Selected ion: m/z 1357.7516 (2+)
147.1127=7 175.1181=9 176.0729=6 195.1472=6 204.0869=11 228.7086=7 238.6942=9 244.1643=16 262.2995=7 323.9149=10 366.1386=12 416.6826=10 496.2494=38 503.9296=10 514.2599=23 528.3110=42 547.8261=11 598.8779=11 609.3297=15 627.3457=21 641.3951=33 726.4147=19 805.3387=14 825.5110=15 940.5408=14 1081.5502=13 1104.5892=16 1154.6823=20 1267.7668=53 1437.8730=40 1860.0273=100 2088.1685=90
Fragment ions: 147.1127 [y1]; 244.1643 [y2]; 496.2494 [b7-H2O]; 514.2599 [b7]; 528.3110 [y6]; 609.3297 [b8-H2O]; 627.3457 [b8]; 641.3951 [y7]; 726.4147 [b9]; 825.5110 [y9]; 940.5408 [y10]; 1154.6823 [y12]; 1267.7668 [y13]; 1437.8730 [y15]; 1860.0273 [y19]; 2088.1685 [y21]
Possible peptides:
1. LGSAGGALVETFSSGILTLDLALGGGLPK | probable, 90%
Modifications: none; Formula: C122H204N30O39; Bond coverage: 13 of 28; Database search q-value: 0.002; Order taken from the database: L1-A7, T11-S14, G15-I16, T18-L19, L21-A22, G24-L27

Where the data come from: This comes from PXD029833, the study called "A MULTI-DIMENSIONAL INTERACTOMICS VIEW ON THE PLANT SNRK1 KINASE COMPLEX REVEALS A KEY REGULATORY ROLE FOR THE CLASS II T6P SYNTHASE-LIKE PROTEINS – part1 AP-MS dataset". The sample under study is from Arabidopsis thaliana. GSrhino tag affinity purification on IgG magnetic beads from total protein extracts (some with DSP cross-linking or digitonin, or TAP), on-bead or in-solution Trypsin/Lys-C digestion, label-free LC-MS/MS on LTQ Orbitrap Velos or Q Exactive. Protein cleavage by trypsin.